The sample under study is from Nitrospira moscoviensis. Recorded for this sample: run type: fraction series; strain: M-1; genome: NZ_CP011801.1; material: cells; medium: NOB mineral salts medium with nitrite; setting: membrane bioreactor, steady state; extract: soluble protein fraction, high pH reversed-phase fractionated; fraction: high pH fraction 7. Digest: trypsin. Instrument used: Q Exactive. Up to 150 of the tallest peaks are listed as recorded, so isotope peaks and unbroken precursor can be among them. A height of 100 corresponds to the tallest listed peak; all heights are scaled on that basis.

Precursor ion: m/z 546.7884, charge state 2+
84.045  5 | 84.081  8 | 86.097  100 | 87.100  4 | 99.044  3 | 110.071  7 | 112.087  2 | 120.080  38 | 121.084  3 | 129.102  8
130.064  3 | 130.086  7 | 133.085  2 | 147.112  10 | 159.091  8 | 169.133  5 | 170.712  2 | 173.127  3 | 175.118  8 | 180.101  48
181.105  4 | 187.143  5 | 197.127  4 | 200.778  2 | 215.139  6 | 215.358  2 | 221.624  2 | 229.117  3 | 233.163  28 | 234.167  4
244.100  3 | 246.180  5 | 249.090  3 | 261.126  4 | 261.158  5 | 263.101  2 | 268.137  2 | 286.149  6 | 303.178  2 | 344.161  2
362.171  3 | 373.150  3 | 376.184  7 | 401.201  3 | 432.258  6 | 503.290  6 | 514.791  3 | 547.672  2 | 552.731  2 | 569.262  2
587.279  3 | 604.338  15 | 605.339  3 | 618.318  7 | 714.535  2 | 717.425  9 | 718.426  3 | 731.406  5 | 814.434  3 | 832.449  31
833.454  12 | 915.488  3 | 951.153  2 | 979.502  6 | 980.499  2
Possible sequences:
* IM[Oxidation]TLADWVK (99%)
Elemental formula: C50H81N11O14S | Mass error: -5.7 ppm | Explained intensity: 51% | Cleavages seen: 7 of 8 | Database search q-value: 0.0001 | Source protein: Pyruvate:ferredoxin oxidoreductase delta subunit (PorD) (porD, A0A0K2G8I3) | Protein positions: 184-192 | Species: Nitrospira moscoviensis | Residues the ladder does not order: A5-D6
Interpreted peaks: imm(L/I) = 86.097, y7 = 832.449, y7 iso1 = 833.454, y1 = 147.112, imm(W) = 159.091, y1-H2O = 129.102, imm(K-NH3) = 84.081, y5 = 618.318, y1-NH3 = 130.086, y8 = 979.502, y3 = 432.258, internal-TL = 215.139, y6 = 731.406, y2 = 246.180, internal-TL-CO = 187.143, b2 = 261.126, b2-CH4SO = 197.127, imm(L/I) iso1 = 87.100, b3 = 362.171, y8-CH4SO = 915.488, internal-M[Oxidation]T = 249.090, y7-H2O = 814.434, prec-CH4SO++ = 514.791, internal-ADW = 373.150, internal-TLAD = 401.201, y8 iso1 = 980.499, b3-H2O = 344.161
Probably co-isolated: LFDLTSIQR [z=2] - y1 = 175.118, b2 = 261.158, y2 = 303.178, b3 = 376.184, y4 = 503.290, y5 = 604.338, y6 = 717.425